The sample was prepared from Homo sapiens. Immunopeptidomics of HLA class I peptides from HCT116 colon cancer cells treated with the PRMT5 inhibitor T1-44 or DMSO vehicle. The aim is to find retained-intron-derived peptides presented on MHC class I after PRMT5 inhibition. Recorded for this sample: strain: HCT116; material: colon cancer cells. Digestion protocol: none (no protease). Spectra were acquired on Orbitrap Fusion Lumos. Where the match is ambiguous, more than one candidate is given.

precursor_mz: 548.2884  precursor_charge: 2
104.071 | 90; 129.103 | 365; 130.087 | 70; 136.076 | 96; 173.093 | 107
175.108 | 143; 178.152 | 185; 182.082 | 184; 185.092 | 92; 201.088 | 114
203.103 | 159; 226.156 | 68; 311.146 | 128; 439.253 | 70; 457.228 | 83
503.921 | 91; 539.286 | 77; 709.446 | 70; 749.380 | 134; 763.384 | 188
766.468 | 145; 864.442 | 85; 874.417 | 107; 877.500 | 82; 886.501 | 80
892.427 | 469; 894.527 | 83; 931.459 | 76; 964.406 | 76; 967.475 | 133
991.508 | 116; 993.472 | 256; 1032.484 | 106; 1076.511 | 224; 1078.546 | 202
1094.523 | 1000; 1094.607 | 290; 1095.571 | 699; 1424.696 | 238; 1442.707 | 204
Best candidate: KEEKLSQAY (high)
Modifications: none
Chemical formula: C48H78N12O17
Monoisotopic mass: 1094.5608 Da
Intensity explained: 17%
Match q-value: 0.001
Stretches of unproven order: E2-A8
Peaks accounted for: 136.076 is Y immonium | 182.082 is y1 | 539.286 is precursor-H2O²⁺ | 967.475 is y8 | 1095.571 is precursor